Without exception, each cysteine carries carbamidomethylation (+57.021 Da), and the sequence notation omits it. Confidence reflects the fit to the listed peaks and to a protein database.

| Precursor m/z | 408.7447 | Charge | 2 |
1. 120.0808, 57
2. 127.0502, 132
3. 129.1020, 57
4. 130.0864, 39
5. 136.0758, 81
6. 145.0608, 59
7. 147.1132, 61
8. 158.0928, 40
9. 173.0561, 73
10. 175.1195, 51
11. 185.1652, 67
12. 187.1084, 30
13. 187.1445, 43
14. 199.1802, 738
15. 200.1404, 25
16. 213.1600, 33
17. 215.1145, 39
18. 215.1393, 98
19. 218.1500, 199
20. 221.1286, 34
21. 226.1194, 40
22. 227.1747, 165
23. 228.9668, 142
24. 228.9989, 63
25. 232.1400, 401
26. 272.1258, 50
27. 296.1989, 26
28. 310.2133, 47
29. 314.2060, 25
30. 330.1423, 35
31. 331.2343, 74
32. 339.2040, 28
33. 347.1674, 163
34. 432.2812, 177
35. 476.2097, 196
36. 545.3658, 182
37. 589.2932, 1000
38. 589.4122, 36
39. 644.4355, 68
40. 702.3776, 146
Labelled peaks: 147.1132 y1+, 218.1500 y2+, 331.2343 y3+, 432.2812 y4+, 545.3658 y5+, 644.4355 y6+, 173.0561 b2+, 272.1258 b3+, 129.1020 y1-H2O+, 130.0864 y1-NH3+, 200.1404 y2-H2O+, 314.2060 y3-NH3+, 145.0608 a2+
Rank 1: GDVITIAK
Confidence: near certain
Monoisotopic mass: 815.4753 Da; Precursor mass error: -0.5 ppm; Bonds covered: 6 of 7; Order not fixed by the main ion series: G1-D2

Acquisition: Recorded for this sample: organism: Metallosphaera javensis; material: whole cells; treatment: none (host monoculture). Proteolytic enzyme: trypsin. The measurements used Orbitrap Exploris 480 as the mass spectrometer and HCD for fragmentation.